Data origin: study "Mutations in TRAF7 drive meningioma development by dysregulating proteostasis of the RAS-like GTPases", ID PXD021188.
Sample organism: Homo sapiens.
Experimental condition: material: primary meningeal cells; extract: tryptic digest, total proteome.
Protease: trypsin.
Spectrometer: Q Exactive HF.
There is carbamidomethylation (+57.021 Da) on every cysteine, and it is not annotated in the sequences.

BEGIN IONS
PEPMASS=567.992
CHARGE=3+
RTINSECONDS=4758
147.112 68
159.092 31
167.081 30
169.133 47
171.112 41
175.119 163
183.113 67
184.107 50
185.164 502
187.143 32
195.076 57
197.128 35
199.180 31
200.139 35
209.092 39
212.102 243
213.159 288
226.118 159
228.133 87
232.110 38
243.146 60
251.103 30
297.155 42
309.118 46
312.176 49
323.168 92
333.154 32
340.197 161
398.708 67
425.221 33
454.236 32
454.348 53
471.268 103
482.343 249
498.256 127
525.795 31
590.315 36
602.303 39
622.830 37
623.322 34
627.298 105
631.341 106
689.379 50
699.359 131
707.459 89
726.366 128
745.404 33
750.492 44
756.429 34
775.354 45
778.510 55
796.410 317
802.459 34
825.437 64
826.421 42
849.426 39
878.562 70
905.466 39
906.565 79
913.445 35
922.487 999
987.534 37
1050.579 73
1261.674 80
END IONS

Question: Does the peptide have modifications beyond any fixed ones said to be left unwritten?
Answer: None.

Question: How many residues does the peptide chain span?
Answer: Peptide length = 15 residues.

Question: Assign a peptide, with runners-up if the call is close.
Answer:
  RLLVPQAQPPMPAQR [0.98]

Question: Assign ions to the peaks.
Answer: 175.119: y1, 297.155: int(PQA), 323.168: int(QPP), 398.708: y7^2, 454.236: y4-NH3, 454.348: a4, 471.268: y4, 482.343: b4, 498.256: y9^2, 602.303: y5, 699.359: y6, 707.459: b6, 796.410: y7
Probable second peptide in the scan: IVLNPNKPVVEWHR [z=3] - 213.159: b2, 312.176: y2, 627.298: y4, 726.366: y5, 825.437: y6, 922.487: y7, 1050.579: y8, 1261.674: y10